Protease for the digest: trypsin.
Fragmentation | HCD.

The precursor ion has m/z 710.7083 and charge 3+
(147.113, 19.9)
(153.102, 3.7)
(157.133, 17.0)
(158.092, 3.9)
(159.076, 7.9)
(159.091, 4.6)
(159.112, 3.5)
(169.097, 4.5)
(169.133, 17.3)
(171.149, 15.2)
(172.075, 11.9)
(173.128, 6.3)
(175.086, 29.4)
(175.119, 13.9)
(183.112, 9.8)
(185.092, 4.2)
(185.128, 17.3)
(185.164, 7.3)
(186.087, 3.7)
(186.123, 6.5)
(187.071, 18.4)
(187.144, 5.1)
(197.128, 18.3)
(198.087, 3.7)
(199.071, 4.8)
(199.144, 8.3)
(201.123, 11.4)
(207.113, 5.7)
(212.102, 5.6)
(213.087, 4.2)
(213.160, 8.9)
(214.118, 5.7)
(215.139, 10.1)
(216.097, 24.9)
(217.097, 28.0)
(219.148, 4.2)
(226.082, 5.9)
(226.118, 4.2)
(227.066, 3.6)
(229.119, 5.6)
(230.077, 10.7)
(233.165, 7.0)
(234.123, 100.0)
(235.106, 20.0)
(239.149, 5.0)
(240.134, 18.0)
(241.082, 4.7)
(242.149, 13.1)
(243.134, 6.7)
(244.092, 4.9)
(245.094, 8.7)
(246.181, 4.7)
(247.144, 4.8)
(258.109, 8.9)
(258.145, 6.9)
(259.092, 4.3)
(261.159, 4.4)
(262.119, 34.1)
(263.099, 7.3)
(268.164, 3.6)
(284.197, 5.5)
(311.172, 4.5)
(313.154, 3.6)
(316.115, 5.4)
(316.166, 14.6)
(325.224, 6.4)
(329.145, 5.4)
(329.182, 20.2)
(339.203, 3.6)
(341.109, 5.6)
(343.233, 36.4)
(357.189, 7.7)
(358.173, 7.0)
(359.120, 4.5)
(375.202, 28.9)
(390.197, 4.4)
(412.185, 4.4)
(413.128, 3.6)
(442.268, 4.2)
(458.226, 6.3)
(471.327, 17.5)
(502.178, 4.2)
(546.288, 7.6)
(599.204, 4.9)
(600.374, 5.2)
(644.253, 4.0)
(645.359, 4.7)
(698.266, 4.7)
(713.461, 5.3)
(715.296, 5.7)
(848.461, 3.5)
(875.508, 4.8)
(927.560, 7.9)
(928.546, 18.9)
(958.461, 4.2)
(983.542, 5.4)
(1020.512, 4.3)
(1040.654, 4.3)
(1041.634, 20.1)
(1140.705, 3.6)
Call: NFLAGEEDNVISQIQ[+0.9840]KPVK (secure)
Mods: deamidation on Q15; Calculated mass: 2129.1004 Da; Precursor error: +1.2 ppm; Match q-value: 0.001; Order not shown by the fragments: N1-F2, A4-N9, S12-Q13
Peak labels: y1 at 147.11; a2 at 234.12; internal LAG at 242.15; b2-17 at 245.09; y2 at 246.18; internal AGE at 258.11; b2 at 262.12; internal ISQ-18 at 311.17; internal GEE at 316.12; y3-18 at 325.22; internal DNV at 329.15; internal ISQ at 329.18; internal EDN-18 at 341.11; y3 at 343.23; b3-18 at 357.19; b3-17 at 358.17; internal EDN at 359.12; b3 at 375.20; internal ISQI at 442.27; internal SQIQ[+0.9840] at 458.23; y4 at 471.33; y5 at 600.37; y6 at 713.46; y8 at 928.55; y9 at 1041.63; y10 at 1140.71